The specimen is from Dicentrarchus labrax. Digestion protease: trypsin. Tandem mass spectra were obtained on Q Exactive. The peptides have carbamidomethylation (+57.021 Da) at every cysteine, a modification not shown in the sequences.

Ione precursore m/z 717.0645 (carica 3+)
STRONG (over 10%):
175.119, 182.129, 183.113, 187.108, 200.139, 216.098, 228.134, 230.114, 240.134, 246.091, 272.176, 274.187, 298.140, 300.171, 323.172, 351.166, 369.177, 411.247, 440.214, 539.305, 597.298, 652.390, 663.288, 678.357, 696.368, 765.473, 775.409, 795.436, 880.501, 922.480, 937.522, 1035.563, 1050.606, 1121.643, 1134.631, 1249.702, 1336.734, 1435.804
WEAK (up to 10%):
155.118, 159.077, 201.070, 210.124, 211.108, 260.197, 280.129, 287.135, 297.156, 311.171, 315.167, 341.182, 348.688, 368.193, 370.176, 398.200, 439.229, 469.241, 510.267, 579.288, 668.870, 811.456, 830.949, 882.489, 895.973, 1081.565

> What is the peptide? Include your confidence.
* QVSAAASVVSQALGDLLQHVR (confident, 99%)

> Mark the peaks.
{"937.522": "y8", "1050.606": "y9", "200.139": "a2", "1336.734": "y12", "1121.643": "y10", "765.473": "y6", "369.177": "b4-NH3", "539.305": "y4", "1435.804": "y13", "411.247": "y3", "696.368": "b8-H2O", "298.140": "b3-NH3", "880.501": "y7", "652.390": "y5", "440.214": "b5-NH3", "175.119": "y1", "228.134": "b2", "216.098": "SQ internal", "1249.702": "y11", "230.114": "SAA internal", "597.298": "b7-H2O", "795.436": "b9-H2O", "274.187": "y2", "187.108": "VS internal", "287.135": "SQA internal", "211.108": "b2-NH3", "297.156": "b3-H2O", "510.267": "b6-H2O", "668.870": "y12(2+)", "210.124": "b2-H2O", "159.077": "SA internal", "1081.565": "b12-H2O", "811.456": "y15(2+)", "368.193": "b4-H2O", "439.229": "b5-H2O", "882.489": "y17(2+)", "315.167": "b3"}

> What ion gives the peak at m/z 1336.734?
Peak at m/z 1336.734, assigned y12: the last 12 residues (SQALGDLLQHVR), charge 1+.